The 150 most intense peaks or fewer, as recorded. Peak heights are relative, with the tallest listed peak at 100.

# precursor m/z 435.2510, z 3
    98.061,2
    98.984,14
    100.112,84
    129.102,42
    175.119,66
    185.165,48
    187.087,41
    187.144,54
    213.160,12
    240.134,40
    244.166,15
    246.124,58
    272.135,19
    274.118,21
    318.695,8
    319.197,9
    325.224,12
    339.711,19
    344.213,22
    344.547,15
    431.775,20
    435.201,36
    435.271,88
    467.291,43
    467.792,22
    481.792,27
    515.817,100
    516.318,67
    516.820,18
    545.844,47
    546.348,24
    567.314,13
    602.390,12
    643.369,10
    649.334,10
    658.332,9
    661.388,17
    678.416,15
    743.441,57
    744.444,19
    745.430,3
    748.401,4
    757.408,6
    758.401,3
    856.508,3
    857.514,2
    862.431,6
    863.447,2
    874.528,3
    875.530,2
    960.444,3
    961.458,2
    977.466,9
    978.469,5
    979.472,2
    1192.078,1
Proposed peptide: SWPAAIPHLRR 99%
Modifications: none
Molecular formula: C60H94N20O13
Share of listed intensity explained: 41%
Backbone bonds with an ion: 5 of 10
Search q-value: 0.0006
Source protein: Metal-response element-binding transcription factor 2 (Mtf2, Q02395)
Ions assigned: [(175.119, "y1+"), (240.134, "PAA internal"), (246.124, "a2+"), (274.118, "b2+"), (339.711, "y5++"), (344.213, "y9+++"), (344.547, "y9+++ 13C"), (431.775, "y7++"), (467.291, "y8++"), (467.792, "y8++ 13C"), (515.817, "y9++"), (516.318, "y9++ 13C"), (516.820, "y9++ 13C2"), (661.388, "y5-NH3+"), (678.416, "y5+")]

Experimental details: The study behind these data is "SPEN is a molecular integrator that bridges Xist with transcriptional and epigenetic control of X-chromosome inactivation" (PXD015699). Sample species: Mus musculus. The sample: material: nuclear extract; extract: GFP-trap immunoprecipitate. Protein cleavage by trypsin. The spectra come from Q Exactive HF-X, and fragmentation was by HCD.